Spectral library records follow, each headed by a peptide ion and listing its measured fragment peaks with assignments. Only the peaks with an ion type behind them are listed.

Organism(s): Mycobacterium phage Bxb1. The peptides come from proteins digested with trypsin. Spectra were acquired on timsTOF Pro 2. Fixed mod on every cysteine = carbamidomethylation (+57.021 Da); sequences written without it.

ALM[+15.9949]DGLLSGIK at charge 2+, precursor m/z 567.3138
mz 260.197 intens 2 <y2> / mz 314.152 intens 3 <b3-18> / mz 332.160 intens 5 <b3> / mz 371.226 intens 4 <int(GLLS)> / mz 404.246 intens 26 <y4> / mz 433.171 intens 6 <int(LM[+15.9949]DG)> / mz 443.252 intens 9 <y9-64^2> / mz 466.245 intens 3 <y9-18^2> / mz 466.739 intens 5 <y9-17^2> / mz 475.255 intens 16 <y9^2> /
mz 475.755 intens 19 <y9^2 13C> / mz 486.194 intens 5 <b5-18> / mz 499.790 intens 5 <y10-64^2> / mz 517.329 intens 20 <y5> / mz 531.792 intens 12 <y10^2> / mz 535.313 intens 37 <precursor-64^2> / mz 617.289 intens 5 <b6> / mz 630.413 intens 14 <y6> / mz 687.435 intens 43 <y7> / mz 730.377 intens 4 <b7> /
mz 802.460 intens 100 <y8> / mz 874.432 intens 2 <b9> / mz 885.496 intens 26 <y9-64> / mz 931.484 intens 2 <y9-18> / mz 932.478 intens 2 <y9-17> / mz 949.495 intens 92 <y9>
Certainty: 0.99

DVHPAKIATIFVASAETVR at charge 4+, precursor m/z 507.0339
mz 316.164 intens 9 <b6-17^2> / mz 334.149 intens 8 <b3-18> / mz 352.161 intens 27 <b3> / mz 375.231 intens 31 <y3> / mz 486.261 intens 15 <y4-18> / mz 504.275 intens 100 <y4> / mz 557.299 intens 12 <y5-18> / mz 575.310 intens 92 <y5> / mz 588.331 intens 41 <b11-18^2> / mz 597.335 intens 31 <b11^2> /
mz 631.319 intens 70 <b6-17> / mz 646.870 intens 35 <b12^2> / mz 648.341 intens 13 <b6> / mz 662.342 intens 80 <y6> / mz 682.390 intens 13 <b13^2> / mz 715.374 intens 16 <y7-18> / mz 733.381 intens 49 <y7> / mz 743.414 intens 14 <b7-18> / mz 814.438 intens 11 <y8-18> / mz 832.471 intens 15 <b8>
Certainty: 0.99

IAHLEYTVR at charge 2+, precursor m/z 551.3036
mz 209.102 intens 2 <int(AH)> / mz 223.154 intens 2 <int(HL-28)> / mz 251.148 intens 4 <int(HL)> / mz 274.184 intens 1 <y2> / mz 304.174 intens 4 <b3-18> / mz 322.183 intens 33 <b3> / mz 375.230 intens 1 <y3> / mz 394.156 intens 1 <int(EYT)> / mz 407.274 intens 4 <a4> / mz 435.269 intens 8 <b4> /
mz 450.242 intens 2 <y7-18^2> / mz 451.226 intens 2 <int(AHLE)> / mz 459.244 intens 100 <y7^2> / mz 485.754 intens 1 <y8-18^2> / mz 494.761 intens 41 <y8^2> / mz 538.296 intens 21 <y4> / mz 542.300 intens 5 <precursor-18^2> / mz 564.315 intens 7 <b5> / mz 649.329 intens 4 <y5-18> / mz 667.338 intens 68 <y5> /
mz 727.375 intens 3 <b6> / mz 762.406 intens 1 <y6-18> / mz 780.422 intens 88 <y6> / mz 810.413 intens 2 <b7-18> / mz 828.425 intens 3 <b7> / mz 900.459 intens 1 <y7-17> / mz 917.481 intens 24 <y7> / mz 988.518 intens 7 <y8>
Certainty: 0.99